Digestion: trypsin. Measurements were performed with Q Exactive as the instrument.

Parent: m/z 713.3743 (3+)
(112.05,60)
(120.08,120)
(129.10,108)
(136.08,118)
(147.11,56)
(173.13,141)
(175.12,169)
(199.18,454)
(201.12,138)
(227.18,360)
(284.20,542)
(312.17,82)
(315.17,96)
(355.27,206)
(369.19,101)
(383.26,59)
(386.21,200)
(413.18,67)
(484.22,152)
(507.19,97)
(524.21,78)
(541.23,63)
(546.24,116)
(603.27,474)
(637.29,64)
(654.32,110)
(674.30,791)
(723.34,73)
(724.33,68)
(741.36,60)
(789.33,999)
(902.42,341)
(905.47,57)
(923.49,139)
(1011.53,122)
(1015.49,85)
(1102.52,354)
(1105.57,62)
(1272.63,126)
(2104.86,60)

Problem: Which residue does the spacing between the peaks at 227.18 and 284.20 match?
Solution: Gap 57.02: glycine (G), residue mass 57.02.

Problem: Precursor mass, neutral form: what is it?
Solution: Result 2137.101 Da; calc: (m/z − 1.00728) × 3.

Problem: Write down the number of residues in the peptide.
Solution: Length: 22 residues.

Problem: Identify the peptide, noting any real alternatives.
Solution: IIGVPSNNAGISILDAGC[Carbamidomethyl]GPGR
Estimated confidence: 99%

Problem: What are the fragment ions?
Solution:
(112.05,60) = ?
(120.08,120) = ?
(129.10,108) = ?
(136.08,118) = ?
(147.11,56) = ?
(173.13,141) = IS-28 internal
(175.12,169) = y1
(199.18,454) = a2
(201.12,138) = IS internal
(227.18,360) = b2
(284.20,542) = b3
(312.17,82) = y3-17
(315.17,96) = ?
(355.27,206) = a4
(369.19,101) = y4-17
(383.26,59) = b4
(386.21,200) = y4
(413.18,67) = PSNN internal
(484.22,152) = PSNNA internal
(507.19,97) = ?
(524.21,78) = ?
(541.23,63) = PSNNAG internal
(546.24,116) = y5
(603.27,474) = y6
(637.29,64) = ?
(654.32,110) = ?
(674.30,791) = y7
(723.34,73) = ?
(724.33,68) = ?
(741.36,60) = ?
(789.33,999) = y8
(902.42,341) = y9
(905.47,57) = b10-18
(923.49,139) = b10
(1011.53,122) = ?
(1015.49,85) = y10
(1102.52,354) = y11
(1105.57,62) = ?
(1272.63,126) = y13
(2104.86,60) = ?